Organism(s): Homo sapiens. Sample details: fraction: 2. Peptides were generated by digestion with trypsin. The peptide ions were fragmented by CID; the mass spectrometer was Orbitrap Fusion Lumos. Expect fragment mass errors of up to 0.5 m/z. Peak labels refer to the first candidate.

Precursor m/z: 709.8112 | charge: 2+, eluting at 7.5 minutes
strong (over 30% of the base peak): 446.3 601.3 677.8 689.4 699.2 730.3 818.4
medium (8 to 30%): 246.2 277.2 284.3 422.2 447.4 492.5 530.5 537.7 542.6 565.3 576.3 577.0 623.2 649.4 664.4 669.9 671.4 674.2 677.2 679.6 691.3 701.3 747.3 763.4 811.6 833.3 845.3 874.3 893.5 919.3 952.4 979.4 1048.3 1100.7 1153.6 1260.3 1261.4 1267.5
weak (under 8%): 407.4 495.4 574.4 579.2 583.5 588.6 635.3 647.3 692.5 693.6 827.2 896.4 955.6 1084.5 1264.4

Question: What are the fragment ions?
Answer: 446.3 b2, 447.4 b2 13C, 574.4 b3, 601.3 y4, 671.4 b4-H2O, 689.4 b4, 730.3 y5, 818.4 b5, 827.2 y6-H2O, 845.3 y6, 1084.5 b7

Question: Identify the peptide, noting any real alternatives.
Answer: {"[TMT6plex]-TDQDEEHC[Carbamidomethyl]R": "95%"}

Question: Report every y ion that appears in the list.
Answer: y4, y5 and y6.

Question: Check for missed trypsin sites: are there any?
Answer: The peptide contains none.

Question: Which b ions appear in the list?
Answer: b2, b3, b4, b5 and b7.

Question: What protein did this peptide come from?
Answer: Proteasomal ubiquitin receptor ADRM1 (ADRM1, Q16186), residues 114 to 122.